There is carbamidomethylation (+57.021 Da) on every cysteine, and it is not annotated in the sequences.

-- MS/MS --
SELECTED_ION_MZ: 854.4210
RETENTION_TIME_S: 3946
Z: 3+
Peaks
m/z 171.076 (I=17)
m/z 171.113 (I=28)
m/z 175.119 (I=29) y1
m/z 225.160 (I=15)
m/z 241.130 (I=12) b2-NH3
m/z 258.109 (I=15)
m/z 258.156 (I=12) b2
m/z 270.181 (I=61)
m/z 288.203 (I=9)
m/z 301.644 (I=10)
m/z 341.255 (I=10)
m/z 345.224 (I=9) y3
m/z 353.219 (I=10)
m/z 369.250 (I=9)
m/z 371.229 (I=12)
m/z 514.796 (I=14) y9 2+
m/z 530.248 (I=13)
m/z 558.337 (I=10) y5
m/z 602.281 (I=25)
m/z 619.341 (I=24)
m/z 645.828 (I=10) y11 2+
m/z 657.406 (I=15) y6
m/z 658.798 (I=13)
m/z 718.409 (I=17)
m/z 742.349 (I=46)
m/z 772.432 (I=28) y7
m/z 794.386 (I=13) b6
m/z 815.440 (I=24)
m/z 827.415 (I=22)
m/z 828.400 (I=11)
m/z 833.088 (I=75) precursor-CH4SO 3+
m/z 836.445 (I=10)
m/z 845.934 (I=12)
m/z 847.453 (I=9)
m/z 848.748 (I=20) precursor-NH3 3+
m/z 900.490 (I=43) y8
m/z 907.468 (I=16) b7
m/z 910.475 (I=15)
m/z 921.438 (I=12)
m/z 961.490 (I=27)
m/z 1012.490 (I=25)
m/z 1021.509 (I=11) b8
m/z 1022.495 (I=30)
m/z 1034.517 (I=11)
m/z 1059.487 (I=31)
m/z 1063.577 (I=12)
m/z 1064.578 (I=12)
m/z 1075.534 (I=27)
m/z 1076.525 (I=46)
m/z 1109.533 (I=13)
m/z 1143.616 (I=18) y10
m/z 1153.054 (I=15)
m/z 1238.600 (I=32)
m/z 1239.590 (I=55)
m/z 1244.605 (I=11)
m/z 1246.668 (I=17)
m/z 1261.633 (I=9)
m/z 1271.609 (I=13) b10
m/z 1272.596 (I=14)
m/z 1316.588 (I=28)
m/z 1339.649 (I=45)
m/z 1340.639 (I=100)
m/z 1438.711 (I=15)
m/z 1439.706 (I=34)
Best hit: TRPEFYLNSYM(+15.99)N(+0.98)KQDVVNAVR
Certainty: 0.90
Alternative assignments: TRPEFYLN(+0.98)SYM(+15.99)NKQDVVNAVR (0.05)
These differ only in where the modification sits.
Modifications: oxidation on M11 and deamidation on N12; Formula: C112H173N31O36S; Precursor mass error: +1.2 ppm; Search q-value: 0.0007; Measured neutral mass: 2560.241 Da; Order taken from the database: T1-R2, P3-Y6, S9-Y10, V17-N18, A19-V20

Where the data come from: Sample source (organism): Homo sapiens. The study characterizes the extracellular matrix of primary liver cancers (hepatocellular carcinoma and cholangiocarcinoma) by decellularizing tumor and adjacent liver tissue and profiling the matrix proteome, alongside mechanical testing. Tumor and adjacent non-tumor matrix scaffolds from patients were analyzed by label-free proteomics, some with repeat injections. Proteolytic enzyme: trypsin. Fragmentation was carried out by HCD, with Orbitrap Fusion Lumos as the instrument.